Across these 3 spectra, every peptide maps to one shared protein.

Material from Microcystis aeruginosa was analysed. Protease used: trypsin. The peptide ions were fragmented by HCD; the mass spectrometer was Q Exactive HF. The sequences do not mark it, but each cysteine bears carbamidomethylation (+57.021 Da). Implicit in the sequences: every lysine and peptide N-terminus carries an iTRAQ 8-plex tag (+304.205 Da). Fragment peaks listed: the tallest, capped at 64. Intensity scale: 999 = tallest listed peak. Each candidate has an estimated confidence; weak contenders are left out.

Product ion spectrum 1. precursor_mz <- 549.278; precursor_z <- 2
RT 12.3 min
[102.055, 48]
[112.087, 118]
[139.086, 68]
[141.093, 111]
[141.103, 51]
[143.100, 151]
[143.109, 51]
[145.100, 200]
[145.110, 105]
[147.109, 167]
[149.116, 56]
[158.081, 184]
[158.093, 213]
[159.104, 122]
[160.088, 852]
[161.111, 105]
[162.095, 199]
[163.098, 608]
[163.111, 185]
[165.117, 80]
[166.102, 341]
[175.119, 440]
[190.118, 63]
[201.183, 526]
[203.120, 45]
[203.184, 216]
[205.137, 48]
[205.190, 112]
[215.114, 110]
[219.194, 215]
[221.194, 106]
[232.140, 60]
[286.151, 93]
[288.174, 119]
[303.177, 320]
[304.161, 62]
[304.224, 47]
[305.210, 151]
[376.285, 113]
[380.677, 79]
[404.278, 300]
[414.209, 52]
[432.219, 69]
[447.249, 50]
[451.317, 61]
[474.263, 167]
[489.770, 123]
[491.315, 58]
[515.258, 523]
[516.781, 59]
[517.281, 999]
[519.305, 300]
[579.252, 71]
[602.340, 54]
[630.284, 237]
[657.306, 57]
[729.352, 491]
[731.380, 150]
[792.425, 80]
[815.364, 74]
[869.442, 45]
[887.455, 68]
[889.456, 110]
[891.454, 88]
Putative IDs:
#1 VDM[Oxidation]EAGR | near certain, 99%
Ion assignments: 175.119 is y1, 232.140 is y2, 303.177 is y3, 432.219 is y4, 579.252 is y5, 404.278 is b1, 519.305 is b2, 158.093 is y1-NH3, 215.114 is y2-NH3, 286.151 is y3-NH3, 414.209 is y4-H2O, 515.258 is y5-CH4SO, 630.284 is y6-CH4SO, 602.340 is b3-CH4SO, 376.285 is a1, 491.315 is a2, 517.281 is precursor-CH4SO++, 102.055 is imm E, 112.087 is imm R-NH3, 305.210 is tag ion

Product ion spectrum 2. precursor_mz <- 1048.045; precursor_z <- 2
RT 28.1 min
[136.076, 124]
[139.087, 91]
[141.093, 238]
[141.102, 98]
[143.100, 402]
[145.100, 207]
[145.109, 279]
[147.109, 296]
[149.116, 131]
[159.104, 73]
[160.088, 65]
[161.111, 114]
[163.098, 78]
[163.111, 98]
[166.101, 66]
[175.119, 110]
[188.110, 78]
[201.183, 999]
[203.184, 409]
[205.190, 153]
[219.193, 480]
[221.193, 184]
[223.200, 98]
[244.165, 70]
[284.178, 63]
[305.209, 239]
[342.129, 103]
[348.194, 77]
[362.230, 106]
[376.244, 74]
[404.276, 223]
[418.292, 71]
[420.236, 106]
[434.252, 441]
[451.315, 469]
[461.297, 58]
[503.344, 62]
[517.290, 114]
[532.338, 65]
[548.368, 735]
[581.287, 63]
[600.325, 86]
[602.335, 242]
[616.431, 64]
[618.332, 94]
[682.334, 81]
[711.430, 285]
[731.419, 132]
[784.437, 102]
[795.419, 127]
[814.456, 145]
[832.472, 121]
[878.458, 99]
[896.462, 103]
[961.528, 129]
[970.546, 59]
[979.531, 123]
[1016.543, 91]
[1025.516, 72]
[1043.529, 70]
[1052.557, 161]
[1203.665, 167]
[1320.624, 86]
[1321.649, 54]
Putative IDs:
#1 EM[Oxidation]TLTFPEDYPK | near certain, 99%
Ion assignments: 451.315 is y1, 548.368 is y2, 711.430 is y3, 1052.557 is y6, 434.252 is b1, 581.287 is b2, 682.334 is b3, 795.419 is b4, 896.462 is b5, 1043.529 is b6, 517.290 is b2-CH4SO, 618.332 is b3-CH4SO, 731.419 is b4-CH4SO, 832.472 is b5-CH4SO, 878.458 is b5-H2O, 979.531 is b6-CH4SO, 1025.516 is b6-H2O, 342.129 is internal PED, 136.076 is imm Y, 305.209 is tag ion

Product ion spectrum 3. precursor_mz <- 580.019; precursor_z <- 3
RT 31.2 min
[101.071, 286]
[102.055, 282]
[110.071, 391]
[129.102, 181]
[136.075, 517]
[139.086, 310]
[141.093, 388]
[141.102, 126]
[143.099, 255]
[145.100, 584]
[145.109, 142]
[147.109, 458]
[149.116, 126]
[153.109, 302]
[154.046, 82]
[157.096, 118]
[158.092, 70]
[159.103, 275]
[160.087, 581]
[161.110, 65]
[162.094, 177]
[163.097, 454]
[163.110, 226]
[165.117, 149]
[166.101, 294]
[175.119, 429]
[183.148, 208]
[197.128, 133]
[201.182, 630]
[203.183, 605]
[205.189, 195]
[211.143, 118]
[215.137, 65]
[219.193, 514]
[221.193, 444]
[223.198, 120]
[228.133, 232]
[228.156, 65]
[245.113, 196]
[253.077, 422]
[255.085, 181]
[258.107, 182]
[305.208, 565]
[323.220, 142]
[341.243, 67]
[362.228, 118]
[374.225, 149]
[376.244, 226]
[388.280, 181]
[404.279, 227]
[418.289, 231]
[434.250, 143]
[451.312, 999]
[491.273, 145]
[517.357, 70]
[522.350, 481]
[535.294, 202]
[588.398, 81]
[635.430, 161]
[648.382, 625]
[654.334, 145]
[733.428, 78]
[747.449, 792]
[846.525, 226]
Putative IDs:
#1 ETLVVQELAK | near certain, 99%
Ion assignments: 451.312 is y1, 522.350 is y2, 635.430 is y3, 434.250 is b1, 535.294 is b2, 648.382 is b3, 747.449 is b4, 846.525 is b5, 374.225 is y4-NH3++, 101.071 is imm Q, 102.055 is imm E, 305.208 is tag ion

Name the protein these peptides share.
Trigger factor (tig, B0JL93).

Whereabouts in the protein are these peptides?
VDMEAGR (197-203), EMTLTFPEDYPK (222-233), ETLVVQELAK (364-373).

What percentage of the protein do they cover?
Covered: 29 of 464 residues = 6%.